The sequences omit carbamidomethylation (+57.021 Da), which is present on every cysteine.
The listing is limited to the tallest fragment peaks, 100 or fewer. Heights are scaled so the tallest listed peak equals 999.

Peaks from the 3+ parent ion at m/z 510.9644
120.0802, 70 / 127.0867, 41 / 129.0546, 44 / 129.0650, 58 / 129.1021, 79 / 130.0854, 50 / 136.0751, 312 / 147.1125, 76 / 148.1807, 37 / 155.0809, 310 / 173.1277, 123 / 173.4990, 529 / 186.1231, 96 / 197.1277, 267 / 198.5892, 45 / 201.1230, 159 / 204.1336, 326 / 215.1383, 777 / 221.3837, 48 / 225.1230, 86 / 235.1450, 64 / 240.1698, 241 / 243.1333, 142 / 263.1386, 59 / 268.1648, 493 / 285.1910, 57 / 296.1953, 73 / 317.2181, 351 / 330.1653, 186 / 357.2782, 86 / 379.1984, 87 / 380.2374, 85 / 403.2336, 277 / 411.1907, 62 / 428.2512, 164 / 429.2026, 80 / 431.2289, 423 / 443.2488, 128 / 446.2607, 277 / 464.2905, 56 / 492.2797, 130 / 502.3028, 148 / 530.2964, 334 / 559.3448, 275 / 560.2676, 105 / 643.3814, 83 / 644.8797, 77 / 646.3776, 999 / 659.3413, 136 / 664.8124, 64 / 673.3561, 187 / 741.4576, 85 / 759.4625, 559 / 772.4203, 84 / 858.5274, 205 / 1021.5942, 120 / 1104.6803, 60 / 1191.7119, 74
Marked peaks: 147.11 (y1 +K), 204.13 (y2 +G), 317.22 (y3 +I), 446.26 (y4 +E), 559.34 (y5 +L), 646.38 (y6 +S), 759.46 (y7 +L), 380.24 (y7++), 858.53 (y8 +V), 1021.59 (y9 +Y), 1191.71 (y11 +GI), 644.88 (y12++ +P), 243.13 (b2 +EI), 673.36 (b6), 772.42 (b7 +V), 129.10 (y1-H2O), 130.09 (y1-NH3), 186.12 (y2-H2O), 428.25 (y4-H2O), 741.46 (y7-H2O), 225.12 (b2-H2O), 379.20 (b4-H2O), 492.28 (b5-H2O), 215.14 (a2), 127.09 (internal PG-CO), 155.08 (internal PG), 173.13 (internal LS-CO), 201.12 (internal LS), 235.15 (internal YV-CO), 263.14 (internal YV), 268.16 (internal IPG), 330.17 (internal SLE), 431.23 (internal PGIY), 443.25 (internal LSLE), 530.30 (internal PGIYV), 643.38 (internal PGIYVL), 136.08 (imm. Y)
Peptide call: EIPGIYVLSLEIGK
Confidence: 99%
Modifications: none
Chemical formula: C72H119N15O21
Calculated mass: 1529.8705 Da
Share of listed intensity explained: 76%
Backbone bonds with an ion: 11 of 13
From protein: Palmitoyl-protein thioesterase 1 (Ppt1, O88531)
Residues: 61-74
Stretches of unproven order: E1-I2, G4-I5

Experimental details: In terms of species, the sample is from Mus musculus. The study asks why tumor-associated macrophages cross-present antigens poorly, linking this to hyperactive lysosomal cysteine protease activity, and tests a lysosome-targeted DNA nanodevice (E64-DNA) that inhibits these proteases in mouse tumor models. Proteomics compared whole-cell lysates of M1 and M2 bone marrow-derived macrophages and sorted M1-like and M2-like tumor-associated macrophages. Proteolytic enzyme: trypsin. The peptide ions were fragmented by HCD; the mass spectrometer was Orbitrap Fusion Lumos.